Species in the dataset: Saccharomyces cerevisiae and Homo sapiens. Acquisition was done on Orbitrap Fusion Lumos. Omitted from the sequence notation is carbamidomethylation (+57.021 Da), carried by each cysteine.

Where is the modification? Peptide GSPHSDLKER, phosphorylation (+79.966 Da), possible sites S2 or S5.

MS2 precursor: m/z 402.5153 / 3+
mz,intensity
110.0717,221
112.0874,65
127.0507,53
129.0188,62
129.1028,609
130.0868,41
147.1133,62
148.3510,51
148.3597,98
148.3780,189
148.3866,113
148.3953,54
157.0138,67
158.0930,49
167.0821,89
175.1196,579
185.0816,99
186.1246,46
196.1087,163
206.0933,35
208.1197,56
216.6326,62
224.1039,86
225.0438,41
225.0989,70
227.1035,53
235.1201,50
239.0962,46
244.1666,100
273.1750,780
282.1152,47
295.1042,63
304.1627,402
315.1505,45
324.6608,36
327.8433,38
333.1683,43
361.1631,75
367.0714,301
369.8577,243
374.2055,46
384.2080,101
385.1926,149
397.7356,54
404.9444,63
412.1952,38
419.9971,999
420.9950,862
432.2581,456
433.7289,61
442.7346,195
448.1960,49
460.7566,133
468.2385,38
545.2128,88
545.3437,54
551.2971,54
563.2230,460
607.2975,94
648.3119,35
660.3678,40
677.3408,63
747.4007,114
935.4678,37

Assigned site S2: GS[Phospho]PHSDLKER. The signal assigned to y6++ at 374.2055, y7++ at 442.7346 and y6+ at 747.4007 is compatible with S2 and not with S5.

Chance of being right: 99%
Ion assignments: y4++ = 273.1750, y1+ = 175.1196, b6-H3PO4+ = 563.2230, y3+ = 432.2581, y2+ = 304.1627, prec-H3PO4+++ = 369.8577, imm. H = 110.0717, y7++ = 442.7346, y6+ = 747.4007, b3-H3PO4+ = 224.1039, b4-H3PO4+ = 361.1631, int. HS = 225.0989, imm. R-NH3 = 112.0874, y3++ = 216.6326, y7-H2O++ = 433.7289, y3-NH3++ = 208.1197, y4+ = 545.3437, b2-H3PO4+ = 127.0507, int. PH = 235.1201, y1-NH3+ = 158.0930, b5-H3PO4+ = 448.1960, b6-H3PO4++ = 282.1152, y6++ = 374.2055, y5+ = 660.3678, y8+++ = 327.8433